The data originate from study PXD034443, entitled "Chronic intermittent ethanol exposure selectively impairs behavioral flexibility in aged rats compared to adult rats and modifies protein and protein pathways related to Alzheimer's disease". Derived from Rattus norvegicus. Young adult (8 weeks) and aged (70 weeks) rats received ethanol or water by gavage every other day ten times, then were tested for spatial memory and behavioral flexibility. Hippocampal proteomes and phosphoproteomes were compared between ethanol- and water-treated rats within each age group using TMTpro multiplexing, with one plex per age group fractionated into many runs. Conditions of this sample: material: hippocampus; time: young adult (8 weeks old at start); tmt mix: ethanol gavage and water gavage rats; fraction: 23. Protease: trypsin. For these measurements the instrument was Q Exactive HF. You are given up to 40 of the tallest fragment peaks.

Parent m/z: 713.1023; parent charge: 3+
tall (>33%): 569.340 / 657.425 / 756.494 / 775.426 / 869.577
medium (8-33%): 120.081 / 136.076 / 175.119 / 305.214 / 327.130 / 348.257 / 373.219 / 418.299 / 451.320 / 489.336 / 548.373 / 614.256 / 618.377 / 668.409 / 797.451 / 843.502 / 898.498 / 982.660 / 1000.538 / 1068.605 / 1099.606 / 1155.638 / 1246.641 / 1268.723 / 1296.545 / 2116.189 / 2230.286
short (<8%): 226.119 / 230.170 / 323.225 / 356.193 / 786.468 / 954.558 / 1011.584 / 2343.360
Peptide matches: {"[TMTpro]-LAPAVLLSGLTEVPVPTR": "99%"}
Molecular formula: C92[13C]7H170N22[15N]2O27 | Theoretical neutral mass: 2136.2843 Da | Matched intensity: 59% | Cleavages seen: 14 of 17 | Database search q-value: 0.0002 | Protein match: Sodium bicarbonate cotransporter 3 (Slc4a7, Q9R1N3) | Protein positions: 453-470 | Measured neutral mass: 2136.285 Da
Explained peaks: y1 175.119, whole tag 305.214, y3-NH3 356.193, y3 373.219, b1 418.299, b2 489.336, y5 569.340, b4 657.425, y6 668.409, b5 756.494, y7 797.451, b6 869.577, y8 898.498, b7 982.660, y9 1011.584, y10 1068.605, y11 1155.638, y12 1268.723